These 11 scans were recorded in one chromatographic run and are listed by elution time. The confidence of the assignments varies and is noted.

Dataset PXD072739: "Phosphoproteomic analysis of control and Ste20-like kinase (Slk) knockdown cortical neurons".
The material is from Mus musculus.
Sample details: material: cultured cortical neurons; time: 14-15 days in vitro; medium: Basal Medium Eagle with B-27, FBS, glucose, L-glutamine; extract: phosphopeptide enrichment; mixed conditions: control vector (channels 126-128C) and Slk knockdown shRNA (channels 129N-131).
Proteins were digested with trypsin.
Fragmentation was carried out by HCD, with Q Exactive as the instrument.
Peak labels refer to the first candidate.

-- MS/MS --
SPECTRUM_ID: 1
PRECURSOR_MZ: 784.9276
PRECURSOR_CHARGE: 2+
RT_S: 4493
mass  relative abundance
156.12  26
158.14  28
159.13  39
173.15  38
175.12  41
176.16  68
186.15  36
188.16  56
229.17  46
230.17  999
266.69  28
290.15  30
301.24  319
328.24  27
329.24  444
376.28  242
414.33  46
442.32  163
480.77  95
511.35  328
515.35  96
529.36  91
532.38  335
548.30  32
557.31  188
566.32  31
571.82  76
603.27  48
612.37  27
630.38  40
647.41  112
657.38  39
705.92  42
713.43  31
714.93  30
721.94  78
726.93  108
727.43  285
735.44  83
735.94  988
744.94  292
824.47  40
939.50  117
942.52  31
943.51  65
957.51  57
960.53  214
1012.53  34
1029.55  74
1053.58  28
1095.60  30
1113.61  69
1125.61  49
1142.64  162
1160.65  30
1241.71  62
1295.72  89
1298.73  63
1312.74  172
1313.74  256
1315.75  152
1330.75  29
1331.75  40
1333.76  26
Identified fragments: y(1) +K[TMT6plex] (376.28); y(2) +R (532.38); y(3) +D (647.41); y(6) +PSE (960.53); y(6) 2+ (480.77); b(1) +[TMT6plex]-V (329.24); b(2) +I (442.32); y(2)-NH3 (515.35); y(3)-NH3 (630.38); y(6)-H2O (942.52); y(6)-NH3 (943.51); y(7)-H3PO4 (1029.55); y(8)-H3PO4 (1142.64); y(8)-H3PO4 2+ (571.82); b(3)-H3PO4 (511.35); b(6)-H3PO4 (824.47); b(7)-H3PO4 (939.50); b(8)-H3PO4 (1095.60); b(8)-H3PO4 2+ (548.30); a(1) (301.24); a(2) (414.33); prec-H3PO4 2+ (735.94); tag ion (230.17)
Possible peptides:
1) [TMT6plex]-VIS[Phospho]PSEDRK[TMT6plex] (99%)
Mods: a TMT 6/10/11-plex tag on the N-terminus, phosphorylation on S3 and a TMT 6/10/11-plex tag on K9 | From protein: Protein kinase C alpha type (Prkca, P20444) | Residues: 317-325 | Protein's organism: Mus musculus

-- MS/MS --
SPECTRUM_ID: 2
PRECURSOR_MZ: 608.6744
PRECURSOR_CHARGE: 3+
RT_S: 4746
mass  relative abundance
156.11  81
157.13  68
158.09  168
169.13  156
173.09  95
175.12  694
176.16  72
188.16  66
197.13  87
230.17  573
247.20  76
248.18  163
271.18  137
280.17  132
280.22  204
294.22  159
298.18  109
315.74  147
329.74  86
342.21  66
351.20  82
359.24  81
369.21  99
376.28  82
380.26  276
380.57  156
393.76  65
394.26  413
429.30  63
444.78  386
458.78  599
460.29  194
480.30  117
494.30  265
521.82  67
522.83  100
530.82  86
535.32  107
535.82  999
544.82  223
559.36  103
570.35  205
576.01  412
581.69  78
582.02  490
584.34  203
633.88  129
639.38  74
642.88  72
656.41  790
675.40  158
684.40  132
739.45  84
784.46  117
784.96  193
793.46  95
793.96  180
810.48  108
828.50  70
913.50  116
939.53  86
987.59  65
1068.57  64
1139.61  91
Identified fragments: y(1) +R (175.12); y(3) +AL (359.24); y(4) +T (460.29); y(5) +V (559.36); y(6) +P (656.41); b(1) 2+ +[TMT6plex]-K[TMT6plex] (294.22); b(2) 2+ +A (329.74); b(3) 2+ +E (394.26); b(4) 2+ +E (458.78); b(5) +A (987.59); b(5) 2+ (494.30); y(1)-NH3 (158.09); y(2)-NH3 (271.18); y(3)-NH3 (342.21); y(6)-NH3 (639.38); y(7)-H3PO4 (739.45); y(8)-H3PO4 (810.48); y(9)-H3PO4 (939.53); y(10)-H3PO4 (1068.57); y(11)-H3PO4 (1139.61); b(6)-H3PO4 2+ (535.82); b(7)-H3PO4 2+ (584.34); b(8)-H3PO4 2+ (633.88); b(9)-H3PO4 2+ (684.40); prec-H3PO4 3+ (576.01); int(PV-CO) (169.13); int(TA) (173.09); int(PV) (197.13); int(PVT-H2O) (280.17); int(PVT) (298.18); int(PVTA) (369.21); tag ion (230.17)
Possible peptides:
1) [TMT6plex]-K[TMT6plex]AEEAT[Phospho]PVTALR (99%)
Mods: a TMT 6/10/11-plex tag on the N-terminus, a TMT 6/10/11-plex tag on K1 and phosphorylation on T6

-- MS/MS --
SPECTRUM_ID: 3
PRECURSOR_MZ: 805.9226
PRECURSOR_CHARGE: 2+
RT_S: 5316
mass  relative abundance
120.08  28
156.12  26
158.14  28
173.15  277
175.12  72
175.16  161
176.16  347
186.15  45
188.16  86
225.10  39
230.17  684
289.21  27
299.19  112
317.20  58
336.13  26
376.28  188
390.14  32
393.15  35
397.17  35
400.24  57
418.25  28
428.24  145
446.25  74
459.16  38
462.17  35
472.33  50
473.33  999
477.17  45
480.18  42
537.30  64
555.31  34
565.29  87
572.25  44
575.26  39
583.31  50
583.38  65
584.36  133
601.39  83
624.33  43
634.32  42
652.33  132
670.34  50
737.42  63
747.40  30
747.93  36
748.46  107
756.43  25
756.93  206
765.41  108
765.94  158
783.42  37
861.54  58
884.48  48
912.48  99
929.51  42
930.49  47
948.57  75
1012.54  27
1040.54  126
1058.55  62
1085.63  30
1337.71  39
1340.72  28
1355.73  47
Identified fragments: y(1) +K[TMT6plex] (376.28); y(2) +P (473.33); y(3) +Q (601.39); y(4) +F (748.46); y(5) +L (861.54); y(6) +S (948.57); y(7) +H (1085.63); b(1) +[TMT6plex]-S[Phospho] (397.17); y(3)-H2O (583.38); y(3)-NH3 (584.36); b(2)-H3PO4 (428.24); b(3)-H3PO4 (565.29); b(4)-H3PO4 (652.33); b(5)-H3PO4 (765.41); b(6)-H3PO4 (912.48); b(7)-H3PO4 (1040.54); prec-H3PO4 2+ (756.93); int(HS) (225.10); Imm-F (120.08); tag ion (230.17)
Possible peptides:
1) [TMT6plex]-S[Phospho]EHSLFQPK[TMT6plex] (75%)
2) [TMT6plex]-SEHS[Phospho]LFQPK[TMT6plex] (25%)
From protein: Neuron navigator 1 (Nav1, Q8CH77) | Residues: 145-153 | Protein's organism: Mus musculus

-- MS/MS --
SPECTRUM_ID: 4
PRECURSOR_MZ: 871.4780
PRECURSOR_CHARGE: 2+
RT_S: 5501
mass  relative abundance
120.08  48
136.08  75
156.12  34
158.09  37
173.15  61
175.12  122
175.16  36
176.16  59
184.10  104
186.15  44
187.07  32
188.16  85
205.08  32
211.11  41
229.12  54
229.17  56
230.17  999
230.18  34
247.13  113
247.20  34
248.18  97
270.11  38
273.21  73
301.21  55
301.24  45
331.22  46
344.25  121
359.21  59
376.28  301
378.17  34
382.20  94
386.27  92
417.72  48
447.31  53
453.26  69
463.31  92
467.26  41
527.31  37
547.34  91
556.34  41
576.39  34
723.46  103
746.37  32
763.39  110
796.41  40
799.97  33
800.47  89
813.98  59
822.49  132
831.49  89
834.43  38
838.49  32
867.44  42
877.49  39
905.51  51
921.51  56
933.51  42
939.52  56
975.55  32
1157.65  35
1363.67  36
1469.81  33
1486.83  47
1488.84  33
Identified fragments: y(1) +K[TMT6plex] (376.28); y(2) +S (463.31); y(3) +L (576.39); y(4) +F (723.46); y(5) +D (838.49); y(6) +H (975.55); b(1) +[TMT6plex]-R (386.27); y(8)-H3PO4 (1157.65); b(3)-H3PO4 (556.34); b(6)-H3PO4 (921.51); prec-H3PO4 2+ (822.49); Imm-F (120.08); tag ion (230.17)
Possible peptides:
1) [TMT6plex]-RTS[Phospho]IHDFLSK[TMT6plex] (85%)
2) [TMT6plex]-RT[Phospho]SIHDFLSK[TMT6plex] (10%)
Mods: a TMT 6/10/11-plex tag on the N-terminus, phosphorylation on S3 and a TMT 6/10/11-plex tag on K10

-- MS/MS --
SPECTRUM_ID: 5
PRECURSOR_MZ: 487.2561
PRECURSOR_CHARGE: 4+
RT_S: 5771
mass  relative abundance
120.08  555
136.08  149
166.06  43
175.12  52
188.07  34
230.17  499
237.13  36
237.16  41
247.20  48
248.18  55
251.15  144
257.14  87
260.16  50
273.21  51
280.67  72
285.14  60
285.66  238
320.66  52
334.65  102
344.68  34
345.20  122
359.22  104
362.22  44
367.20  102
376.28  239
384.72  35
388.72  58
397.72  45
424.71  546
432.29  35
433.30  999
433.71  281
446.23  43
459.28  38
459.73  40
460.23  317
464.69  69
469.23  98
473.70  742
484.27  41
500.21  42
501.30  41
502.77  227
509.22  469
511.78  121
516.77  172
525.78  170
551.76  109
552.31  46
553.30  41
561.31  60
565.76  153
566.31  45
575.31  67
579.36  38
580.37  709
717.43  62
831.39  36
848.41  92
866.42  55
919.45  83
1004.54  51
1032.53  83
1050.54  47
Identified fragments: y(1) +K[TMT6plex] (376.28); y(2) +G (433.30); y(3) +F (580.37); y(4) +H (717.43); y(4) 2+ (359.22); b(1) +[TMT6plex]-D (345.20); b(2) +R (501.30); b(2) 2+ (251.15); b(3) 2+ +S[Phospho] (334.65); b(5) 2+ +YD (473.70); b(6) 2+ +A (509.22); b(7) 2+ +L (565.76); b(2)-NH3 (484.27); b(3)-H3PO4 2+ (285.66); b(4)-H3PO4 2+ (367.20); b(5)-H3PO4 (848.41); b(5)-H3PO4 2+ (424.71); b(5)-H2O 2+ (464.69); b(6)-H3PO4 (919.45); b(6)-H3PO4 2+ (460.23); b(6)-H2O 2+ (500.21); b(7)-H3PO4 (1032.53); b(7)-H3PO4 2+ (516.77); b(8)-H3PO4 2+ (566.31); int(VH) (237.13); int(HF-CO) (257.14); int(HF) (285.14); Imm-F (120.08); Imm-Y (136.08); tag ion (230.17)
Possible peptides:
1) [TMT6plex]-DRS[Phospho]YDALVHFGK[TMT6plex] (99%)
Mods: a TMT 6/10/11-plex tag on the N-terminus, phosphorylation on S3 and a TMT 6/10/11-plex tag on K12 | From protein: Receptor expression-enhancing protein 1 (Reep1, Q8BGH4) | Residues: 112-123 | Protein's organism: Mus musculus

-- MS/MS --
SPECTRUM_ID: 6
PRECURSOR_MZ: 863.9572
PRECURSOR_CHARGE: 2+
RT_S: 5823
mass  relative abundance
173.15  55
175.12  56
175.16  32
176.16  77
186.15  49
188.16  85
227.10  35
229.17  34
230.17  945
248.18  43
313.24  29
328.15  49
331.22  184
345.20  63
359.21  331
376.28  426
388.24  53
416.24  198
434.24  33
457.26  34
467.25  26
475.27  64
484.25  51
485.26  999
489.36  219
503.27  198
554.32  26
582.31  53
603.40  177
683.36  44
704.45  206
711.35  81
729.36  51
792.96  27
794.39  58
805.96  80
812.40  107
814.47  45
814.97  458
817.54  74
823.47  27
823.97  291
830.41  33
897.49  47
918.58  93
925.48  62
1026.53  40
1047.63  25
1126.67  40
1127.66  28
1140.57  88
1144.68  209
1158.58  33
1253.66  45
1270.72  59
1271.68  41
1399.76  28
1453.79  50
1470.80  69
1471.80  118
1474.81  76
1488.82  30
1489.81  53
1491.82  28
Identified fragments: y(1) +K[TMT6plex] (376.28); y(2) +L (489.36); y(3) +N (603.40); y(4) +T (704.45); y(5) +L (817.54); y(6) +T (918.58); y(7) +E (1047.63); y(8) +P (1144.68); b(1) +[TMT6plex]-E (359.21); b(2) +G (416.24); y(8)-H2O (1126.67); y(8)-NH3 (1127.66); y(10)-H3PO4 (1270.72); b(3)-H3PO4 (485.26); b(4)-H3PO4 (582.31); b(5)-H3PO4 (711.35); b(6)-H3PO4 (812.40); b(7)-H3PO4 (925.48); b(8)-H3PO4 (1026.53); b(9)-H3PO4 (1140.57); b(10)-H3PO4 (1253.66); a(1) (331.22); a(2) (388.24); prec-H3PO4 2+ (814.97); int(PE) (227.10); int(PET) (328.15); tag ion (230.17)
Possible peptides:
1) [TMT6plex]-EGS[Phospho]PETLTNLK[TMT6plex] (99%)
Mods: a TMT 6/10/11-plex tag on the N-terminus, phosphorylation on S3 and a TMT 6/10/11-plex tag on K11 | From protein: Very-long-chain (3R)-3-hydroxyacyl-CoA dehydratase 3 (Hacd3, Q8K2C9) | Residues: 136-146 | Protein's organism: Mus musculus

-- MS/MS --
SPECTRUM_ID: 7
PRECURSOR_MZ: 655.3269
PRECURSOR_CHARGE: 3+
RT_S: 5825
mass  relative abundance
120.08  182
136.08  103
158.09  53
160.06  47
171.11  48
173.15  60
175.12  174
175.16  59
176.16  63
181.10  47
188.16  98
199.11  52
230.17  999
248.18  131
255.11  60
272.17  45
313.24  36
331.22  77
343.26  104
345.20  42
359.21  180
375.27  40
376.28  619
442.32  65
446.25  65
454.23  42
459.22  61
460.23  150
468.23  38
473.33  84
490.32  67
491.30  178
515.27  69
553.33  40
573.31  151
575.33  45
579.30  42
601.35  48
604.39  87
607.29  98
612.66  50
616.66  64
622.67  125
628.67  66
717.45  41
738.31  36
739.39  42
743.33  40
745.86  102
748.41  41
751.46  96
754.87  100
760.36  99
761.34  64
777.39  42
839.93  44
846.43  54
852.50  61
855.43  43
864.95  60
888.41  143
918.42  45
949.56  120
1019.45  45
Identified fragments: y(1) +K[TMT6plex] (376.28); y(2) +D (491.30); y(3) +L (604.39); y(4) +F (751.46); y(5) +T (852.50); y(6) +P (949.56); y(7) 2+ +R (553.33); b(1) +[TMT6plex]-E (359.21); b(2) +S (446.25); b(3)-H3PO4 (515.27); b(5)-H3PO4 (761.34); b(6)-H3PO4 2+ (459.22); b(11)-H3PO4 2+ (745.86); a(1) (331.22); prec-H3PO4 3+ (622.67); Imm-F (120.08); tag ion (230.17)
Possible peptides:
1) [TMT6plex]-ESS[Phospho]MDRPTFLDK[TMT6plex] (95%)
Mods: a TMT 6/10/11-plex tag on the N-terminus, phosphorylation on S3 and a TMT 6/10/11-plex tag on K12 | From protein: Trinucleotide repeat-containing gene 6C protein (Tnrc6c, Q3UHC0) | Residues: 1004-1015 | Protein's organism: Mus musculus

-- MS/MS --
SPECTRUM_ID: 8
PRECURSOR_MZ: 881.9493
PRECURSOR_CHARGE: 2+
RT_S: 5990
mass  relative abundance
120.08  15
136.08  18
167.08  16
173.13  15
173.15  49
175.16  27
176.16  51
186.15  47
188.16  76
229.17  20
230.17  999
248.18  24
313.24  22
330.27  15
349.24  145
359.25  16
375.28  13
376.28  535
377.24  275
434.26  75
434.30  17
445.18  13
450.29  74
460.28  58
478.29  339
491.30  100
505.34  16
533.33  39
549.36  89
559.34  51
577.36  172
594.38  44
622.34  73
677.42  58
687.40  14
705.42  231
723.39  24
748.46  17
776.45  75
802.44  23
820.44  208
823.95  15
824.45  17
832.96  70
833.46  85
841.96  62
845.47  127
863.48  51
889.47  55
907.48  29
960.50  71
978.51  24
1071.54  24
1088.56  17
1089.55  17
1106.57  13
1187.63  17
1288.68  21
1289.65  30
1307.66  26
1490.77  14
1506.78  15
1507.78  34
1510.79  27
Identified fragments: y(1) +K[TMT6plex] (376.28); y(2) +D (491.30); y(3) +M (622.34); y(4) +T (723.39); y(5) +P (820.44); b(1) +[TMT6plex]-F (377.24); b(2) +T (478.29); b(3) +V (577.36); b(4) +Q (705.42); b(5) +A (776.45); y(1)-NH3 (359.25); y(5)-H2O (802.44); y(6)-H3PO4 (889.47); y(7)-H3PO4 (960.50); y(8)-H3PO4 (1088.56); y(9)-H3PO4 (1187.63); y(10)-H3PO4 (1288.68); b(2)-H2O (460.28); b(3)-H2O (559.34); b(4)-H2O (687.40); b(6)-H3PO4 (845.47); b(10)-H3PO4 (1289.65); a(1) (349.24); a(2) (450.29); a(3) (549.36); a(4) (677.42); a(5) (748.46); prec-H3PO4 2+ (832.96); int(PTMD) (445.18); Imm-F (120.08); tag ion (230.17); prec-H3PO4 2+ isotope (833.46)
Possible peptides:
1) [TMT6plex]-FTVQAS[Phospho]PTMDK[TMT6plex] (99%)
Mods: a TMT 6/10/11-plex tag on the N-terminus, phosphorylation on S6 and a TMT 6/10/11-plex tag on K11 | From protein: Mitogen-activated protein kinase kinase kinase 9 (Map3k9, Q3U1V8) | Residues: 521-531 | Protein's organism: Mus musculus

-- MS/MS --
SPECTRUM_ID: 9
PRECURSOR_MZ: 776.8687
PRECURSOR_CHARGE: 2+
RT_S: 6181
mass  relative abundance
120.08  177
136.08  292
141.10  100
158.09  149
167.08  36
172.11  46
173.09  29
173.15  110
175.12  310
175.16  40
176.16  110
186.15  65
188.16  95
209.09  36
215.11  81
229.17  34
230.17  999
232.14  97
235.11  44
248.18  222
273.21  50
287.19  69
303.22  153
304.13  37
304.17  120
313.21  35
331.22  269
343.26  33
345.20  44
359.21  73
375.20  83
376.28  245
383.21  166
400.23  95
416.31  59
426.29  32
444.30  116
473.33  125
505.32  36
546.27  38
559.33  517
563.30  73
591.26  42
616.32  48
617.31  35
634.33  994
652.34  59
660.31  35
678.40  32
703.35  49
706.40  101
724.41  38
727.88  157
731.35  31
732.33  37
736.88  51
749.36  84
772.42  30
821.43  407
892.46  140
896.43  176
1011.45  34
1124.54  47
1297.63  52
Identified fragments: y(1) +R (175.12); y(2) +G (232.14); b(1) +[TMT6plex]-T (331.22); b(2) +I (444.30); b(3) +D (559.33); b(4) +F (706.40); b(5) +D (821.43); b(6) +A (892.46); y(1)-NH3 (158.09); y(2)-NH3 (215.11); y(4)-H3PO4 (400.23); y(5)-H3PO4 (563.30); y(6)-H3PO4 (634.33); y(7)-H3PO4 (749.36); y(8)-H3PO4 (896.43); y(9)-H3PO4 (1011.45); b(2)-H2O (426.29); a(1) (303.22); a(2) (416.31); a(4) (678.40); prec-H3PO4 2+ (727.88); int(AY) (235.11); Imm-F (120.08); Imm-Y (136.08); tag ion (230.17)
Possible peptides:
1) [TMT6plex]-TIDFDAYS[Phospho]VGR (99%)
Mods: a TMT 6/10/11-plex tag on the N-terminus and phosphorylation on S8 | From protein: Dihydropyrimidinase-related protein 1 (Crmp1, Q6P1J1) | Residues: 47-57 | Protein's organism: Mus musculus

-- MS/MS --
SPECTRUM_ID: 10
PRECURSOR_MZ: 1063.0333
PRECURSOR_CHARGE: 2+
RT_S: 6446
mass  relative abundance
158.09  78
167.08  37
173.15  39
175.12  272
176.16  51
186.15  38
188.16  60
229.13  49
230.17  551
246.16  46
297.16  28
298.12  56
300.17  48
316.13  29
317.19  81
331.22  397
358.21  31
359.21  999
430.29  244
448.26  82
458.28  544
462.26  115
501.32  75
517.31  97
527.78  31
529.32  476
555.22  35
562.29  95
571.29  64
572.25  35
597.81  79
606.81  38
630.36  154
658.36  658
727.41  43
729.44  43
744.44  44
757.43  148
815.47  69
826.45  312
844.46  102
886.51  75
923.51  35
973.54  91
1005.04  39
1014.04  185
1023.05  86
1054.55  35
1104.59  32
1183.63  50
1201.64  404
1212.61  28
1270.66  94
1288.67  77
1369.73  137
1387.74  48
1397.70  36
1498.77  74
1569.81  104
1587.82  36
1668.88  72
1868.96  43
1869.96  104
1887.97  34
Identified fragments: y(1) +R (175.12); y(2) +A (246.16); y(3) +A (317.19); y(5) +SI (517.31); y(7) +NI (744.44); y(8) +A (815.47); y(9) +A (886.51); y(10) +S (973.54); y(11) +M (1104.59); y(12) +P (1201.64); b(1) +[TMT6plex]-E (359.21); b(2) +V (458.28); b(3) +A (529.32); b(4) +E (658.36); b(5) +V (757.43); y(1)-NH3 (158.09); y(2)-NH3 (229.13); y(3)-NH3 (300.17); y(7)-NH3 (727.41); y(12)-H2O (1183.63); y(13)-H3PO4 (1270.66); y(14)-H3PO4 (1369.73); y(15)-H3PO4 (1498.77); y(16)-H3PO4 (1569.81); y(17)-H3PO4 (1668.88); b(6)-H3PO4 (826.45); b(7)-H3PO4 (923.51); b(8)-H3PO4 (1054.55); b(10)-H3PO4 (1212.61); b(12)-H3PO4 (1397.70); a(1) (331.22); a(2) (430.29); a(3) (501.32); a(5) (729.44); prec-H3PO4 2+ (1014.04); int(PMS-H2O) (298.12); int(PMS) (316.13); int(PMSAAN) (572.25); tag ion (230.17)
Possible peptides:
1) [TMT6plex]-EVAEVS[Phospho]PMSAANISIAAR (99%)
Mods: a TMT 6/10/11-plex tag on the N-terminus and phosphorylation on S6 | From protein: Voltage-dependent N-type calcium channel subunit alpha-1B (Cacna1b, O55017) | Residues: 740-757 | Protein's organism: Mus musculus

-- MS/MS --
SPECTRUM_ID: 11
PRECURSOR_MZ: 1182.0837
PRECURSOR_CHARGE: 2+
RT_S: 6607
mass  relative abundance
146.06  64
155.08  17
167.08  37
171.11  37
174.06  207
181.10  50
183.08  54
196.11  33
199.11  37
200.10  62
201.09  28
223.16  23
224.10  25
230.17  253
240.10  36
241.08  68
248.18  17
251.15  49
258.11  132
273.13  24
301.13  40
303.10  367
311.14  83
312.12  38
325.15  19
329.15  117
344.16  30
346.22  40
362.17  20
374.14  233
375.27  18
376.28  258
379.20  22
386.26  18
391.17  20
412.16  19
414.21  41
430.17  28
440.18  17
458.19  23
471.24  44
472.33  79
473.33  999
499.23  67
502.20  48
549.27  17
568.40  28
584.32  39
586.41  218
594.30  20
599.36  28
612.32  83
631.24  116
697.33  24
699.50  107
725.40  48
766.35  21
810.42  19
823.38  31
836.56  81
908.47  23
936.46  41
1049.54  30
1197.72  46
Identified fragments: y(1) +K[TMT6plex] (376.28); y(2) +P (473.33); y(3) +L (586.41); y(4) +L (699.50); y(5) +H (836.56); y(8) +PTY (1197.72); y(12) 2+ (810.42); b(1) +[Acetyl]-M (174.06); b(2) +E (303.10); b(3) +A (374.14); b(4) +Q (502.20); b(5) +E (631.24); y(3)-H2O (568.40); a(1) (146.06); int(LG) (171.11); int(PT-H2O) (181.10); int(EA-H2O) (183.08); int(PT) (199.11); int(AQ) (200.10); int(EA) (201.09); int(HL-CO) (223.16); int(QE-H2O) (240.10); int(HL) (251.15); int(QE) (258.11); int(YH-CO) (273.13); int(YH) (301.13); int(EAQ-H2O) (311.14); int(EAQ) (329.15); int(PTY-H2O) (344.16); int(PTY) (362.17); int(YHL) (414.21); int(EAQE) (458.19); int(PTYH) (499.23); int(PTYHL) (612.32); int(PTPTYH) (697.33); int(PTYHLL) (725.40); tag ion (230.17)
Possible peptides:
1) [Acetyl]-MEAQELGS[Phospho]PTPTYHLLPK[TMT6plex] (60%)
2) [Acetyl]-MEAQELGSPT[Phospho]PTYHLLPK[TMT6plex] (40%)
From protein: Y+L amino acid transporter 2 (Slc7a6, Q8BGK6) | Residues: 1-18 | Protein's organism: Mus musculus